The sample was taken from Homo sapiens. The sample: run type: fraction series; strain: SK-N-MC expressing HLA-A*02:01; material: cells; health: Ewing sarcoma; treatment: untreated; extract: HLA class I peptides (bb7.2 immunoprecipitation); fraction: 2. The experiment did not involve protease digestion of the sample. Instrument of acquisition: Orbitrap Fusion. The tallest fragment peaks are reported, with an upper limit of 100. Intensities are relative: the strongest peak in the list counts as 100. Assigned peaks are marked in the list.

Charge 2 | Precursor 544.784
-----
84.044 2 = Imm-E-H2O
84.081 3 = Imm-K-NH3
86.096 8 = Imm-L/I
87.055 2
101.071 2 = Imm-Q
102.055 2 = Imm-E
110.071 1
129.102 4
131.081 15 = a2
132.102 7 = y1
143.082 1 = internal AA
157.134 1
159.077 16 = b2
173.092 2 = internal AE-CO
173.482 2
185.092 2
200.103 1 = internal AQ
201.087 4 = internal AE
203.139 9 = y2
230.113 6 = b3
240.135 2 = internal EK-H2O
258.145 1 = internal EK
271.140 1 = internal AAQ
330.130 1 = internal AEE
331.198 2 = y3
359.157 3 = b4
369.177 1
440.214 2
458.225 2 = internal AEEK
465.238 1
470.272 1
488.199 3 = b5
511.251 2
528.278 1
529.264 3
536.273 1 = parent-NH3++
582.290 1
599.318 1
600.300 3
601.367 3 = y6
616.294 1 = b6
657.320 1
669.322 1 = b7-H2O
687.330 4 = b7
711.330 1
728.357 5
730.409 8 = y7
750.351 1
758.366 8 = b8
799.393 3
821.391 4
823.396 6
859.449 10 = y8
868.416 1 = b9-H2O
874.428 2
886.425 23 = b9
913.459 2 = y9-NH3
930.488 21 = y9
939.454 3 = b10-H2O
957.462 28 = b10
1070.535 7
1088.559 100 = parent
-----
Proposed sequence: SAAEEKAAQAL
Est. probability: 99%
Lower-ranked matches: n/a
Modifications: none
Molecular formula: C45H77N13O18
Matched intensity: 84%
Bond coverage: 9 of 10
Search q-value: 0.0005
From protein: Reduced folate transporter (SLC19A1, P41440)
Species: Homo sapiens
Neutral mass: 1087.553 Da
Order not fixed by the main ion series: S1-A2